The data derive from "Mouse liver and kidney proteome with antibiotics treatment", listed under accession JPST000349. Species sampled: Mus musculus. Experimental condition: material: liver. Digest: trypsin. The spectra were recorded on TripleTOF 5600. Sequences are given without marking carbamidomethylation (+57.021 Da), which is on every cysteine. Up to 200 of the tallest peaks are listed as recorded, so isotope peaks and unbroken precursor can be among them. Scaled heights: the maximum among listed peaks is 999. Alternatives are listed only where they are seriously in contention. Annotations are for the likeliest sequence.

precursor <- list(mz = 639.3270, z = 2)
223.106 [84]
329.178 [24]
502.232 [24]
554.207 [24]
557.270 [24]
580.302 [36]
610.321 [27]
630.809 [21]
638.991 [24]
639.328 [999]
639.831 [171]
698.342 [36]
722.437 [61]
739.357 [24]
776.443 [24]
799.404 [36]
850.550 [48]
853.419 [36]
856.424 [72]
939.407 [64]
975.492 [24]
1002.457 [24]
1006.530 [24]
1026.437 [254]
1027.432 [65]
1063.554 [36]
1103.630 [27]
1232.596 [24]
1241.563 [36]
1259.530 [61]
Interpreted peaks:
| m/z | ion |
|---|---|
| 776.443 | y7 |
| 1006.530 | y9 +TE |
| 502.232 | b4 |
| 698.342 | b6 +PV |
| 799.404 | b7 +T |
| 856.424 | b8 +G |
| 557.270 | b10-18^2+ |
| 630.809 | precursor-17^2+ |
Proposed peptides:
1. DRTEPVTGFQK (confidence 0.99)
Cleavages seen: 5 of 10
Source protein: Lipoamide acyltransferase component of branched-chain alpha-keto acid dehydrogenase complex, mitochondrial (Dbt, P53395)
Protein positions: 251-261
Taxon: Mus musculus
Measured neutral mass: 1276.639 Da
Order not fixed by the main ion series: D1-R2, T3-E4, P5-V6, F9-K11